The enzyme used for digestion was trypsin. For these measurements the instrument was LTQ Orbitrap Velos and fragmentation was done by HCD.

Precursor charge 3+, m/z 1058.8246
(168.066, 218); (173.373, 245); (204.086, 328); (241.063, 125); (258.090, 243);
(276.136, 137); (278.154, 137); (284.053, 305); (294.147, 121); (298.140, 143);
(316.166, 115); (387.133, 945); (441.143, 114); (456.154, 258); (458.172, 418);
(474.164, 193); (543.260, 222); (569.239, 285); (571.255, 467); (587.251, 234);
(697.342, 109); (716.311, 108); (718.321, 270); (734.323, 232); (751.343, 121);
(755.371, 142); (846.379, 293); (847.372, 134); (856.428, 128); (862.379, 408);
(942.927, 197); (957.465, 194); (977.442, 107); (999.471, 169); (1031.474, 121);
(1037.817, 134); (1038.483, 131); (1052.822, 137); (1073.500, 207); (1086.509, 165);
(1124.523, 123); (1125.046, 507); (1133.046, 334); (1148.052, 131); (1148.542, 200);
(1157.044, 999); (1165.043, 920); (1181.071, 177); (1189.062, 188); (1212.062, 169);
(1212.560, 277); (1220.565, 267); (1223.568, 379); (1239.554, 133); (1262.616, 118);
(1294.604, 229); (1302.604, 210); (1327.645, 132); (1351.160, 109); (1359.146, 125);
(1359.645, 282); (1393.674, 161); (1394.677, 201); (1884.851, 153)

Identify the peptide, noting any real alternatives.
C(cam)PESLFQPAFLGM(ox)ESAGIHETTYNSIMK
Estimated probability: 0.99
Runners-up: -

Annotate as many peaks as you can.
258.09 b2+, 276.14 internal-FQ, 278.15 y2+, 316.17 internal-PAF, 387.13 b3+, 456.15 b4-H2O+, 474.16 b4+, 569.24 b5-H2O+, 587.25 b5+, 697.34 y12++, 716.31 b6-H2O+, 734.32 b6+, 755.37 y6+, 856.43 y7+, 862.38 b7+, 942.93 y17++, 957.47 y8+, 999.47 y18++, 1052.82 parent-H2O+++, 1086.51 y9+, 1125.05 y21-CH4SO++, 1148.05 y21-H2O++, 1148.54 y21-NH3++, 1157.04 y21++, 1212.06 y22-H2O++, 1212.56 y22-NH3++, 1223.57 y10+, 1262.62 y23-CH4SO++, 1294.60 y23++, 1351.16 y24++, 1393.67 y12+, 1394.68 y25++, 1884.85 y17+

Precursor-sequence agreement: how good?
Theoretical m/z = 1058.8242, thus error = +0.4 ppm.

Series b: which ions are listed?
b2, b3, b4, b5, b6 and b7.

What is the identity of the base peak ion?
The ion y21++ accounts for m/z 1157.044: the last 21 residues (PAFLGMESAGIHETTYNSIMK), charge 2+.

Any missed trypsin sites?
The peptide contains none.